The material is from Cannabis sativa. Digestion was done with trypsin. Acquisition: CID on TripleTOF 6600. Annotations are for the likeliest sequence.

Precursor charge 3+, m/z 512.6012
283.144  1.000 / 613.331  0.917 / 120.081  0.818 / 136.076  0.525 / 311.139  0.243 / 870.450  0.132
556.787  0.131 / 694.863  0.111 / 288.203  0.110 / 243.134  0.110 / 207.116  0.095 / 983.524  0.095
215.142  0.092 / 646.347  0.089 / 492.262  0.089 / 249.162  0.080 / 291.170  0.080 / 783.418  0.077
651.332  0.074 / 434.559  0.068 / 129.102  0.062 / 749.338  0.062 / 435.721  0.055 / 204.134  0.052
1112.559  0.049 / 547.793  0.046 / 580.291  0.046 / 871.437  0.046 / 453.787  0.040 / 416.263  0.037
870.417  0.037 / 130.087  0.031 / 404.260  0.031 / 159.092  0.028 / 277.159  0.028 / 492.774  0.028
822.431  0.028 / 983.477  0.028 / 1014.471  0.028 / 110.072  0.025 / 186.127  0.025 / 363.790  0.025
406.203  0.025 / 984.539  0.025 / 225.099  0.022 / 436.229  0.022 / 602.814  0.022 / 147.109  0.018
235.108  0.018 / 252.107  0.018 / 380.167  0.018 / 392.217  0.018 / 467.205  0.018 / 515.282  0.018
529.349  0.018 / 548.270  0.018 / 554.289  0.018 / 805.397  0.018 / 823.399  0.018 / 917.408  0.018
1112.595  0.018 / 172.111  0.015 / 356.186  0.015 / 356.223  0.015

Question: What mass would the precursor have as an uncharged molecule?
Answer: It is 1534.782 Da, since (m/z − 1.00728) × 3 gives that value.

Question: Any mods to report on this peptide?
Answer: No, nothing to report.

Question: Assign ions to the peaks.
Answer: 204.134 y2 | 291.170 y3 | 646.347 y6 | 783.418 y7 | 392.217 y7++ | 870.450 y8 | 435.721 y8++ | 983.524 y9 | 492.262 y9++ | 1112.559 y10 | 556.787 y10++ | 613.331 y11++ | 694.863 y12++ | 311.139 b2 | 129.102 y1-H2O | 130.087 y1-NH3 | 515.282 y5-NH3 | 547.793 y10-H2O++ | 548.270 y10-NH3++ | 283.144 a2 | 225.099 internal-SH | 243.134 internal-LE | 252.107 internal-HN | 380.167 internal-HNQ | 110.072 Imm-H | 120.081 Imm-F | 136.076 Imm-Y

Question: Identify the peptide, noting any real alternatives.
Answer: FYLELSHNQLSGK, 99%

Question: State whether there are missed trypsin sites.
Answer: Missed cleavages: none.

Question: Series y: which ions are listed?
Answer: y2, y3, y6, y7, y8, y9, y10, y11 and y12.